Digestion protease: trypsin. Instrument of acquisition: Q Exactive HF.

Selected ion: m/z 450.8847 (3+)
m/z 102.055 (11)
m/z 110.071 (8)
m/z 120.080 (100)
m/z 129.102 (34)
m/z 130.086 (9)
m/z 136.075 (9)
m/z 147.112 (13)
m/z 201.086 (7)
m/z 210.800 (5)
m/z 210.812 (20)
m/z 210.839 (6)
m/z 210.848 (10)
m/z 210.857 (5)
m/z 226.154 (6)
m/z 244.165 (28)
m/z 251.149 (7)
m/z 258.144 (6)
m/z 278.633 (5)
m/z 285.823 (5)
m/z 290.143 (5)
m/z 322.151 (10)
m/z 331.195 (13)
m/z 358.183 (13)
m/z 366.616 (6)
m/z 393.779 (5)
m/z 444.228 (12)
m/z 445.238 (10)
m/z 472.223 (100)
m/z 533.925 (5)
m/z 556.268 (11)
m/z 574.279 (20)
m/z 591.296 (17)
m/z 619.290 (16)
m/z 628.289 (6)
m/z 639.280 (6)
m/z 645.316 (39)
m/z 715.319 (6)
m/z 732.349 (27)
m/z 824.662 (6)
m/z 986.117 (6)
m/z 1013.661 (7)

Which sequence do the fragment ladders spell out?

Precursor: m/z 450.8847; charge: 3+; neutral mass: 1349.632 Da.

Beginning at water plus a proton (19.018), read the y ions from the C-terminus:
y1 147.112: +128.094 = K
y2 244.165: +97.053 = P
y3 331.195: +87.030 = S
y4 445.238: +114.043 = N
y5 574.279: +129.041 = E
y6 645.316: +71.037 = A
y7 732.349: +87.033 = S
Subtract the last y ion from the whole peptide (MH+): 618.29 = residues not identified by this step

b fragments, read from the N-terminus, starting with one proton (1.007):
b 358.183: +357.176 = residues not identified by this step
b 472.223: +114.040 = N
b 619.290: +147.067 = F

Together the steps give <gap 357.176>NFSAENSPK, with each open stretch written as its mass.

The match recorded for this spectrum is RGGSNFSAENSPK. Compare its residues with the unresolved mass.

357.176 = RGGS (calculated 357.176)
Calculated mass 1349.632 Da; observed 1349.632 Da.

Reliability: 0.99
Assigned peaks:
| m/z | ion |
|---|---|
| 102.055 | immonium E |
| 120.080 | immonium F |
| 129.102 | y1-H2O |
| 130.086 | y1-NH3 |
| 147.112 | y1 |
| 201.086 | int. AE |
| 226.154 | y2-H2O |
| 244.165 | y2 |
| 331.195 | y3 |
| 358.183 | b4 |
| 444.228 | a5 |
| 445.238 | y4 |
| 472.223 | b5 |
| 556.268 | y5-H2O |
| 574.279 | y5 |
| 591.296 | a6 |
| 619.290 | b6 |
| 628.289 | y6-NH3 |
| 645.316 | y6 |
| 715.319 | y7-NH3 |
| 732.349 | y7 |